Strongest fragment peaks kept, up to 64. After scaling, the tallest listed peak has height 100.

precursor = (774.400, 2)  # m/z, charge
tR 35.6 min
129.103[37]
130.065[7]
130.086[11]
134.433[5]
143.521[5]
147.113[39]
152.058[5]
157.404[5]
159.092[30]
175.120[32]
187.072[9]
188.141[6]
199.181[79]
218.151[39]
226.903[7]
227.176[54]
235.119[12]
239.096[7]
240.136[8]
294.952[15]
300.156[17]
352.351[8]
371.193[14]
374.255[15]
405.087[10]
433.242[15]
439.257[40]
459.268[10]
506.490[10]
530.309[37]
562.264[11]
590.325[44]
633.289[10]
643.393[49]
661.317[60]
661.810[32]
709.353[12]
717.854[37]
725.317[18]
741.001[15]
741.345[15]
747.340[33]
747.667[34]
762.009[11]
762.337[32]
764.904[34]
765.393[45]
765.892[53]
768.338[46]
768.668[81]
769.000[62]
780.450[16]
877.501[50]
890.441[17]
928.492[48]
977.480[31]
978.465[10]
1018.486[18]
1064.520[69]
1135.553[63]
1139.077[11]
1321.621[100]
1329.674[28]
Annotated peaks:
| m/z | ion |
|---|---|
| 175.12 | y1 +R |
| 374.26 | y3 +AK |
| 590.33 | y5 +SQ[Deamidated] |
| 890.44 | y7 +NW |
| 977.48 | y8 +S |
| 1064.52 | y9 +S |
| 1135.55 | y10 +A |
| 1321.62 | y12 +GE |
| 661.32 | y12 2+ |
| 717.85 | y13 2+ +L |
| 227.18 | b2 +LL |
| 709.35 | y13-NH3 2+ |
| 199.18 | a2 |
| 765.39 | precursor-H2O 2+ |
| 765.89 | precursor-NH3 2+ |
| 187.07 | internal GE |
| 300.16 | internal LGE |
| 371.19 | internal LGEA |
| 159.09 | Imm-W |
Shortlist:
  LLGEASSNWSQ[Deamidated]AKR | 98%
Modified residues: deamidation on Q11 | Elemental formula: C66H106N20O23 | Monoisotopic mass: 1546.7740 Da | Matched intensity: 44% | Bonds covered: 9 of 13 | From protein: Pleckstrin homology domain-containing family O member 1 (PLEKHO1, Q53GL0) | Location: 358-371 | Species: Homo sapiens | Residues whose order the peaks leave open: G3-E4, N8-W9, S10-Q11, A12-K13

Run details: The biological material was derived from Homo sapiens. The digesting enzyme was trypsin. The peptide ions were fragmented by HCD.